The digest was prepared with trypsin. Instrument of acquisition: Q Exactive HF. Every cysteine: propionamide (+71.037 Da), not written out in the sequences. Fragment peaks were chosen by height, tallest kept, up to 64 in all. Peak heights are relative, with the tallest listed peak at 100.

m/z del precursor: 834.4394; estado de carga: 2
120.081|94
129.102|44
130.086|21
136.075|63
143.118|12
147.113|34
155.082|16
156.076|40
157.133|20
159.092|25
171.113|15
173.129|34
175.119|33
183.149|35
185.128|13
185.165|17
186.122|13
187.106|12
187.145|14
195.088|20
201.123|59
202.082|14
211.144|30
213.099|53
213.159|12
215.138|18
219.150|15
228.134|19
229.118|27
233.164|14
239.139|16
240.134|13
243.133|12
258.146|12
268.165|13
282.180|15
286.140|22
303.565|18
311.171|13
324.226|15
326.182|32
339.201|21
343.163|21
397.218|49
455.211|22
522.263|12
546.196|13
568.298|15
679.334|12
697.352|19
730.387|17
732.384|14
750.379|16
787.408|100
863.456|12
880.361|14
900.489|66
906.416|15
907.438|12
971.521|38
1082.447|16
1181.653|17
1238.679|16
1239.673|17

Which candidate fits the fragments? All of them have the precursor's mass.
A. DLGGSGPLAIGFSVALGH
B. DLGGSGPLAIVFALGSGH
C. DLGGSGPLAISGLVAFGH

A. The counts of b and y ions that match are 14 for A, 11 for B and 11 for C.

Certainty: high, 99%
Ion assignments: 156.076 y1, 213.099 y2, 326.182 y3, 397.218 y4, 730.387 y7, 787.408 y8, 900.489 y9, 971.521 y10, 1181.653 y12, 1238.679 y13, 229.118 b2, 286.140 b3, 343.163 b4, 697.352 b8, 195.088 y2-H2O, 679.334 b8-H2O, 750.379 b9-H2O, 863.456 b10-H2O, 201.123 a2, 258.146 a3, 143.118 LG-CO internal, 155.082 GP internal, 157.133 LA-CO internal, 171.113 LG internal, 183.149 PL-CO internal, 185.128 LA internal, 187.106 SV internal, 202.082 GGS internal, 211.144 PL internal, 228.134 LGG internal, 268.165 GPL internal, 282.180 PLA internal, 339.201 GPLA internal, 120.081 imm(F), 1239.673 y13 isotope